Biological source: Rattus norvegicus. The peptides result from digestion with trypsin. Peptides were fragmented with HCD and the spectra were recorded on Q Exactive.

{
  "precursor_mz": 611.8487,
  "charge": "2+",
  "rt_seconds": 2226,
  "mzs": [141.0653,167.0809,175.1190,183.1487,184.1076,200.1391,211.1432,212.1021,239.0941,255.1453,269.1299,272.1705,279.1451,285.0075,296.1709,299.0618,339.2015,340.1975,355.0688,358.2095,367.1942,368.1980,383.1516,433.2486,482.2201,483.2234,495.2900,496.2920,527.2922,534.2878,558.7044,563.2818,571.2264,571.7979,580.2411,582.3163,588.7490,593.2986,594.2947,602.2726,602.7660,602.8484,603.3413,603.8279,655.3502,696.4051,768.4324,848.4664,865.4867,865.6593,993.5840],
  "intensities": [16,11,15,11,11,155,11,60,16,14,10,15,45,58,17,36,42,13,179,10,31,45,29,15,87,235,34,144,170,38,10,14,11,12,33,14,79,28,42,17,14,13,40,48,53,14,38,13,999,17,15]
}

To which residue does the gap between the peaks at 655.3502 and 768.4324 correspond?
The match is leucine or isoleucine (L/I): gap 113.0822, residue mass 113.0841.

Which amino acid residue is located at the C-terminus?
Arginine, written R.

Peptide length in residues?
The peptide is 12 residues long.

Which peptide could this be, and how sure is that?
1. GTAKPLQPSAPR - near certain

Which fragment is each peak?
175.1190: y1, 272.1705: y2, 527.2922: y5, 655.3502: y6, 768.4324: y7, 865.4867: y8, 433.2486: y8(2+), 993.5840: y9, 358.2095: b4, 696.4051: b7, 255.1453: y2-NH3, 848.4664: y8-NH3, 141.0653: b2-H2O, 212.1021: b3-H2O, 340.1975: b4-H2O, 602.8484: prec-H2O(2+), 603.3413: prec-NH3(2+), 183.1487: internal-PL-CO, 200.1391: internal-AK, 211.1432: internal-PL, 339.2015: internal-PLQ

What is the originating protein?
Major vault protein (Mvp, Q62667), residues 441 to 452.